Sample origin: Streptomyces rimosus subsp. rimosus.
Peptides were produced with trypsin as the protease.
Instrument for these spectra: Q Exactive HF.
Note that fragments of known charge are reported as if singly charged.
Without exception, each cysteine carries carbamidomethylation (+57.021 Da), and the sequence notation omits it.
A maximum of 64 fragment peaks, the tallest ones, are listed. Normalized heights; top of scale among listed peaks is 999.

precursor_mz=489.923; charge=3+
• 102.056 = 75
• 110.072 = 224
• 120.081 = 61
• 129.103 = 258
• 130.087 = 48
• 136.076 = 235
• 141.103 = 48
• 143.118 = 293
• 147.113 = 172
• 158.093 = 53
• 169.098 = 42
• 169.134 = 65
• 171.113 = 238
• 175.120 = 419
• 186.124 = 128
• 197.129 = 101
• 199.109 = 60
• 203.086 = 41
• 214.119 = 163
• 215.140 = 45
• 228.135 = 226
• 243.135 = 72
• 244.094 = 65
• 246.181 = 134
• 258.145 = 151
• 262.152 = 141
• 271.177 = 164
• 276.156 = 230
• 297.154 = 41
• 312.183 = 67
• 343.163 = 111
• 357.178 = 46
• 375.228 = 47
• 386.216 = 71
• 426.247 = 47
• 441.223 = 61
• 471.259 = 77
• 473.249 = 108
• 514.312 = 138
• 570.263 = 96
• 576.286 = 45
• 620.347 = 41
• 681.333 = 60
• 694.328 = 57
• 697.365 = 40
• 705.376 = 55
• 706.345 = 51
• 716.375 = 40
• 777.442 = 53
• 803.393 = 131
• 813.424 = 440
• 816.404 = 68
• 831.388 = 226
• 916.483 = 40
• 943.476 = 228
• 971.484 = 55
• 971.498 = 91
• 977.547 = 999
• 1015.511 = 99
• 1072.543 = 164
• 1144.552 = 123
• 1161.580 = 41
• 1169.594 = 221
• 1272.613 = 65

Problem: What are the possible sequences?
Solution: GLGAPTGTPSDKPNR
Match confidence: 0.99

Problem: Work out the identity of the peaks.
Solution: 813.42 (y_7), 175.12 (y_1), 143.12 (a_2), 171.11 (b_2), 228.14 (b_3), 1169.59 (y_11), 1072.54 (y_10), 514.31 (y_4), 343.16 (internal GTPS), 386.22 (y_3), 158.09 (y_1-NH3), 357.18 (internal PTGT), 697.37 (y_14-NH3^2), 716.38 (y_6)

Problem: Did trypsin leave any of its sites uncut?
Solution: Zero.

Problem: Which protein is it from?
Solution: Neutral metalloproteinase (prtS, A0ABY3Z6J2), residues 47 to 61.